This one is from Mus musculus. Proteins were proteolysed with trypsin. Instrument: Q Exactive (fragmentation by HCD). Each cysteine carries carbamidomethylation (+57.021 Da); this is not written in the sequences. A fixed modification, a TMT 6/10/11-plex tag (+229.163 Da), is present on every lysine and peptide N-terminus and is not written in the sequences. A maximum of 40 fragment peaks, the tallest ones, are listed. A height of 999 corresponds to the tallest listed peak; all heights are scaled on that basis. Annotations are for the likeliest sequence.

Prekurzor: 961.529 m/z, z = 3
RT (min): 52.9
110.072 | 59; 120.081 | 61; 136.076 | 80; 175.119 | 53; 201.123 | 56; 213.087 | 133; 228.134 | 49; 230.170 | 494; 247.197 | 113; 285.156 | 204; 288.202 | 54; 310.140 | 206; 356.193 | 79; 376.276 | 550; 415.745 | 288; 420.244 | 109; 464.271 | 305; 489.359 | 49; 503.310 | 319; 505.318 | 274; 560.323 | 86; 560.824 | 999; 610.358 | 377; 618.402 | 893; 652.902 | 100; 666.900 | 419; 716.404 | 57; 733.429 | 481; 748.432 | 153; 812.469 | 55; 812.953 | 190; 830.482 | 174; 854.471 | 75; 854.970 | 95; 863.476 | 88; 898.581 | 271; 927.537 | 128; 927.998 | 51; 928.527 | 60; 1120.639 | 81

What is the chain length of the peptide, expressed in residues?
A total of 18 residues.

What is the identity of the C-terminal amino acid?
K, that is, lysine.

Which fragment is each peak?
{"b5 2+": 560.82, "y3": 618.40, "y1": 376.28, "intact tag": 230.17, "y4": 733.43, "b7 2+": 666.90, "b6 2+": 610.36, "b4 2+": 503.31, "y6 2+": 464.27, "y5 2+": 415.75, "y2": 505.32, "int(PPD)": 310.14, "b9 2+": 812.95, "y5": 830.48, "b8 2+": 748.43, "int(PD)": 213.09, "y6": 927.54, "b1": 420.24, "b10-NH3 2+": 854.97, "b10 2+": 863.48, "b5": 1120.64, "immonium Y": 136.08, "b10-H2O 2+": 854.47, "y4-NH3": 716.40, "y5-H2O": 812.47, "b11 2+": 928.00}

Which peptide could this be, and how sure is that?
W[+3.9949]LKDDVLYETETPPDLEK
Certainty: 0.90
Other candidates: none found